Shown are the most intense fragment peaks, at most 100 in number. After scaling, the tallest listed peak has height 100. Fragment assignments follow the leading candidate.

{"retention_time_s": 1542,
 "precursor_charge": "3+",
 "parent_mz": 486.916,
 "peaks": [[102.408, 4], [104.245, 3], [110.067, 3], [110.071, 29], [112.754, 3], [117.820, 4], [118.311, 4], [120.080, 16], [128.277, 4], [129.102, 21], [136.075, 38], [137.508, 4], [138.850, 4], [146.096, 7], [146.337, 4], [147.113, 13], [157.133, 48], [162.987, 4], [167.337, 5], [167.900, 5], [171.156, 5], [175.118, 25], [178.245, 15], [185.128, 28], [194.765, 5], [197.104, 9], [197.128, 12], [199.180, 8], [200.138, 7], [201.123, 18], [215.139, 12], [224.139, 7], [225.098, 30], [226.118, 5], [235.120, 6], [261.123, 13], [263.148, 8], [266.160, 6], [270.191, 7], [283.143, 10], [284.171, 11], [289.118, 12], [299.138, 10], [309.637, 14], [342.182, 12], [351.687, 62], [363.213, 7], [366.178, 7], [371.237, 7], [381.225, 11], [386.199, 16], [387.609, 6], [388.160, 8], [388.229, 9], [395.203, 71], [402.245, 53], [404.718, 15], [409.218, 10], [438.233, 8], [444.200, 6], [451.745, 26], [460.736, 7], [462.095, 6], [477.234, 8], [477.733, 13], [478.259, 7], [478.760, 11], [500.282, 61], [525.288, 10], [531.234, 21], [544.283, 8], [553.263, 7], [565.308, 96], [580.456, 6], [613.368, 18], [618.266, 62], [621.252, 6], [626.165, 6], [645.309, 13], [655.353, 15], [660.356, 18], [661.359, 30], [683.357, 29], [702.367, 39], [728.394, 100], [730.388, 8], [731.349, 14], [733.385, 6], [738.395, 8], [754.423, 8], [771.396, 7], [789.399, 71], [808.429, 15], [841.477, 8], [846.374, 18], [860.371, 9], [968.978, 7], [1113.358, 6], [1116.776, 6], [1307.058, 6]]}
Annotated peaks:
- b6+, 728.394
- y5+, 618.266
- b4+, 500.282
- imm(H), 110.071
- y4+, 531.234
- y1-H2O+, 129.102
- b5+, 613.368
- y7+, 846.374
- y6+, 731.349
- y5++, 309.637
- y1+, 147.113
- y2+, 284.171
- b7+, 841.477
- b3+, 371.237
- b2+, 270.191
- y6++, 366.178
- y3+, 444.200
- y2-H2O+, 266.160
Suggested sequence: RITELDLSSC(+57.02)HK [99%]
Chemical formula: C60H103N19O21S | Intensity explained: 26% | Backbone bonds with an ion: 10 of 11 | Precursor neutral mass: 1457.726 Da | Residues the ladder does not order: R1-I2

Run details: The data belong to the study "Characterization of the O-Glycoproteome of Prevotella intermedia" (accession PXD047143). Sampled organism(s): Prevotella intermedia ATCC 25611 = DSM 20706. Sample details: strain: ATCC 25611. Protease used: trypsin. Recorded on Orbitrap Fusion Lumos.